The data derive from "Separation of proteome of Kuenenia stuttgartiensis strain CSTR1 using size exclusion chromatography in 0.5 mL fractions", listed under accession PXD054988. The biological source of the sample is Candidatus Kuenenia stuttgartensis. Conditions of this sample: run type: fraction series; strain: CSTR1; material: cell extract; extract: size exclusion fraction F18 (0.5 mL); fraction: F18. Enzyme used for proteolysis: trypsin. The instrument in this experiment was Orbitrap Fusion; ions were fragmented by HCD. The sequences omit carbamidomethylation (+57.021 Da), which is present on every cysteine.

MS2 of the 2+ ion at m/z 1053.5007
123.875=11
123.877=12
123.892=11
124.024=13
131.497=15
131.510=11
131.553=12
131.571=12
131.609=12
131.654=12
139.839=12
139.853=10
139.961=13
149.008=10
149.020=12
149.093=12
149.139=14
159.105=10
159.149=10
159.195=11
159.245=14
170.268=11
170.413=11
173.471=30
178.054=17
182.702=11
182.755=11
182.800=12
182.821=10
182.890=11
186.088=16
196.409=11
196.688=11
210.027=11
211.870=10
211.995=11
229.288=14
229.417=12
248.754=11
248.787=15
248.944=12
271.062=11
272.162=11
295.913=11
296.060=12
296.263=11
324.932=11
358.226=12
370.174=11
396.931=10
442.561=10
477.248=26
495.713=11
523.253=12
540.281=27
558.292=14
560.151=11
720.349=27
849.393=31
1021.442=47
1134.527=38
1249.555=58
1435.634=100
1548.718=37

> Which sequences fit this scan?
GQTTGLIWDLGDEGWGSWK
Match confidence: confident, 99%

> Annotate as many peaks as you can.
186.088 b2 | 272.162 internal TGL | 370.174 b4-H2O | 477.248 y4 | 540.281 b6-H2O | 558.292 b6 | 720.349 y6 | 849.393 y7 | 1021.442 y9 | 1134.527 y10 | 1249.555 y11 | 1435.634 y12 | 1548.718 y13

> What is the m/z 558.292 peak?
m/z 558.292 is assigned as b6, that is, the first 6 residues (GQTTGL), charge 1+.